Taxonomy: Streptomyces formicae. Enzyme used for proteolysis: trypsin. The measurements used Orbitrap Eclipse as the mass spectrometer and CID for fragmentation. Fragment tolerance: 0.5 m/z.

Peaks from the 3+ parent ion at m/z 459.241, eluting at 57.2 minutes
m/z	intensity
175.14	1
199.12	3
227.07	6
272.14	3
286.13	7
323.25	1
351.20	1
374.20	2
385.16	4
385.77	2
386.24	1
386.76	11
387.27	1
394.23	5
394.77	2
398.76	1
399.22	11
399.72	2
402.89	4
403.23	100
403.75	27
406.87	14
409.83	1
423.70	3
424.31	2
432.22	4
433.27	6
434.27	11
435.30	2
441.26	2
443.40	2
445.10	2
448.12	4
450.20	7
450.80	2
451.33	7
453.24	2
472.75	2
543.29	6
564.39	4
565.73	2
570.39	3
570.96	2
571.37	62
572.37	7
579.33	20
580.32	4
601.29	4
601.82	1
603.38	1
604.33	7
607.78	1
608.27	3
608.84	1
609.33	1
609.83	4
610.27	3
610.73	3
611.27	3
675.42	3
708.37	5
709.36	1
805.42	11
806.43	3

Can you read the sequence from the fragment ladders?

The precursor, m/z 459.241 with charge state 3+, has neutral mass 1374.701 Da.

y series, C-terminal end first, starting from the mass of water plus a proton (19.018):
y ion 432.22: +413.20 = an unresolved gap
y ion 579.33: +147.11 = F
y ion 708.37: +129.04 = E
y ion 805.42: +97.05 = P
Step from the last y ion to MH+: 570.29 = a gap (could be E + H, after taking off the terminal +304.21, in either order)

b series, read from the N-terminus, starting from a proton (1.007):
b1 434.27: +433.26 = E with the terminal +304.21
b2 571.37: +137.10 = H

These steps get as far as [+304.2071]-EHPEF<413.20>, leaving the gaps open.

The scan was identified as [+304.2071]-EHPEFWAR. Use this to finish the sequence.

WAR accounts for the 413.20 gap (calc. 413.218).
Its calculated mass is 1374.701 Da, and the precursor gives 1374.701.

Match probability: 99%
Ion assignments:
* 403.23 = y6^2+
* 571.37 = b2
* 579.33 = y4
* 805.42 = y6
* 434.27 = b1
* 399.22 = b4^2+
* 572.37 = b2 isotope
* 543.29 = a2
* 708.37 = y5
* 601.29 = b7^2+
* 580.32 = y4 isotope
* 432.22 = y3
* 806.43 = y6 isotope
* 435.30 = b1 isotope
* 709.36 = y5 isotope